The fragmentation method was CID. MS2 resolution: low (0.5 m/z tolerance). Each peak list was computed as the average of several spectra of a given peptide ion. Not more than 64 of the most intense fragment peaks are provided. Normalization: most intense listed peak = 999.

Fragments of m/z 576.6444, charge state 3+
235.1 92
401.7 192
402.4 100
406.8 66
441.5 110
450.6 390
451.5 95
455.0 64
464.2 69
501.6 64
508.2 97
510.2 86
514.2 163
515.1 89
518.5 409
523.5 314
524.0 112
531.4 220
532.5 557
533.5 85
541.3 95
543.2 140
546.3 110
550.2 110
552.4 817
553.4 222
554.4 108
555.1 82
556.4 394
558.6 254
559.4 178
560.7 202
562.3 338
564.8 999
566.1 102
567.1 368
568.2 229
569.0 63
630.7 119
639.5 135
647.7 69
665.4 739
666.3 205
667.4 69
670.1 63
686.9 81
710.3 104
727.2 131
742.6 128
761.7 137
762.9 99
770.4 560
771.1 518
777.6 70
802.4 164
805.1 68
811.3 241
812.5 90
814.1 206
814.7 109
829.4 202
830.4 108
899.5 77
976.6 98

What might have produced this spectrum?
TSSNRPVSPHLTIYR 99%

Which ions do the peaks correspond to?
450.6 y7++ | 514.2 y13+++ | 523.5 b10-H2O++ | 532.5 b10++ | 543.2 y9++ or y14+++ | 546.3 b5+ | 552.4 y4+ | 553.4 y4+ 13C | 639.5 b12++ | 665.4 y5+ | 666.3 y5+ 13C | 670.1 y11++ | 727.2 y12++ | 770.4 y13++ | 777.6 b14++ | 802.4 y6+ | 805.1 y14-H2O++ | 814.1 y14++ | 829.4 b8+ | 830.4 b8+ 13C | 899.5 y7+

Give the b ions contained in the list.
b5, b8, b10, b12 and b14.

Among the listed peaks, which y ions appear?
y4, y5, y6, y7, y11, y12, y13 and y14.

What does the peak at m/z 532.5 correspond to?
m/z 532.5 is assigned as b10++, that is, the first 10 residues (TSSNRPVSPH), charge 2+.